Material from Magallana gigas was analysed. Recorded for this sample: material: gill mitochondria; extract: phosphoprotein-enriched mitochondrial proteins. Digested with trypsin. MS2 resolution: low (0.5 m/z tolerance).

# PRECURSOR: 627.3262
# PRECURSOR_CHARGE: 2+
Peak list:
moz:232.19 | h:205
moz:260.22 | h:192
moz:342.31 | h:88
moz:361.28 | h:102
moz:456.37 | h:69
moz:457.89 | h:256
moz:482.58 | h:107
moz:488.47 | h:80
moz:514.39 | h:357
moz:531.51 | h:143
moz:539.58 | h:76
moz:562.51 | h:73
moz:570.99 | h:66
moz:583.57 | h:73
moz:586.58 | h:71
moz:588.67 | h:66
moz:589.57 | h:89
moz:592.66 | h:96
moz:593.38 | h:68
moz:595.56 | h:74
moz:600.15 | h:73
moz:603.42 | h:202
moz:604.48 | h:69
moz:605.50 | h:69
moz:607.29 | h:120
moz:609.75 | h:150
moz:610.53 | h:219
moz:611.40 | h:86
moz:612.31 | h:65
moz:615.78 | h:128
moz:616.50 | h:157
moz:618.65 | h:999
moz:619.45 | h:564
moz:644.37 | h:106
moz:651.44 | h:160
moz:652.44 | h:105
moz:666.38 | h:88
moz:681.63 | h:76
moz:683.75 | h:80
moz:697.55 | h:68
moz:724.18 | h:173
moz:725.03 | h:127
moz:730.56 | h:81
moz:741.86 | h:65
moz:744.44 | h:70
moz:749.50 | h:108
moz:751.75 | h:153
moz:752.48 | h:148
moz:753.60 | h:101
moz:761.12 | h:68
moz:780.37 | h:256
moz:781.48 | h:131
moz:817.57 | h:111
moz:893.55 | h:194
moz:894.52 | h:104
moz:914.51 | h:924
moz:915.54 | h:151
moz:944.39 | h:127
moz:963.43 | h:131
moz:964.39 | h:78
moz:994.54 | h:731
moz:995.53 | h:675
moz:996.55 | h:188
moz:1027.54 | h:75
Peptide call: C[+57.0215]VTLEYELVK
Est. probability: 99%
Mods: carbamidomethylation on C1; Monoisotopic mass: 1252.6373 Da; Matched intensity: 33%; Backbone bonds with an ion: 5 of 9; Protein match: Uncharacterized protein (CGI_10008857, K1PWC8); Precursor neutral mass: 1252.638 Da
Ions assigned:
232.19 a2
260.22 b2
342.31 y3-17
361.28 b3
456.37 b4-18
488.47 y4
603.42 b5
604.48 b5 M+1
618.65 p-18^2
651.44 y5
780.37 y6
781.48 y6 M+1
893.55 y7
894.52 y7 M+1
994.54 y8